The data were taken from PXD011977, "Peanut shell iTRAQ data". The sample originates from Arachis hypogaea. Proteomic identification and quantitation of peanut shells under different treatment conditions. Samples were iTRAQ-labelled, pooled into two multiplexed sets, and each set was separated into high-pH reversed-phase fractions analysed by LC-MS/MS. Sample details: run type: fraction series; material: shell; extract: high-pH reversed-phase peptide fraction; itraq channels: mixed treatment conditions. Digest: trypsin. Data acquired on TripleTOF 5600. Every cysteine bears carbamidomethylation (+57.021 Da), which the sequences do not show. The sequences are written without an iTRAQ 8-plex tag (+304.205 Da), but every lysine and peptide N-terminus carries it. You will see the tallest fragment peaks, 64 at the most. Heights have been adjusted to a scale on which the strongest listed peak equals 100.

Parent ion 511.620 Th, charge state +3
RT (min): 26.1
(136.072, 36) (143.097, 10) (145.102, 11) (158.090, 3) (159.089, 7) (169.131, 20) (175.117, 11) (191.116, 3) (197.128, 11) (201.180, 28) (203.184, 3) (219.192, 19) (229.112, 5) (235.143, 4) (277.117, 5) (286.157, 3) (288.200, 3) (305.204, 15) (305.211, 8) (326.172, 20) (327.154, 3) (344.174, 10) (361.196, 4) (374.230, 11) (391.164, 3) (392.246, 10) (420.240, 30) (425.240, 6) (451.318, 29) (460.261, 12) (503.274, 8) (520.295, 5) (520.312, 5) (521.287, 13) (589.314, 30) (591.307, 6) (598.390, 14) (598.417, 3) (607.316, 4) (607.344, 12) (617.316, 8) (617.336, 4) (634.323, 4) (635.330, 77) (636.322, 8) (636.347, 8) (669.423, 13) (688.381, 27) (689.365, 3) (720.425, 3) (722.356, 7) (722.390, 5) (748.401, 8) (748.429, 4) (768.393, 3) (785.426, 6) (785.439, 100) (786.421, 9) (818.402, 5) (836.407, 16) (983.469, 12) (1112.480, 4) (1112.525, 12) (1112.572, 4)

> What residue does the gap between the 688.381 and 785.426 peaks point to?
They sit 97.045 apart, and that matches proline (P) (residue mass 97.053).

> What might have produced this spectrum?
DTNIPVEVWR
ID confidence: 0.99

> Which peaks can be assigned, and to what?
y1-NH3 = 158.090, W immonium = 159.089, y1 = 175.117, y4-H2O(2+) = 286.157, whole tag = 305.211, internal PVE = 326.172, y2-NH3 = 344.174, y2 = 361.196, a1 = 392.246, b1 = 420.240, internal PVEV = 425.240, y3 = 460.261, b2-H2O = 503.274, b2 = 521.287, y4 = 589.314, a3 = 607.344, b3-H2O = 617.316, b3 = 635.330, y5 = 688.381, b4 = 748.401, y6-NH3 = 768.393, y6 = 785.426

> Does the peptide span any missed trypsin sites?
Missed cleavages: none.

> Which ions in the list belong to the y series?
y1, y2, y3, y4, y5 and y6.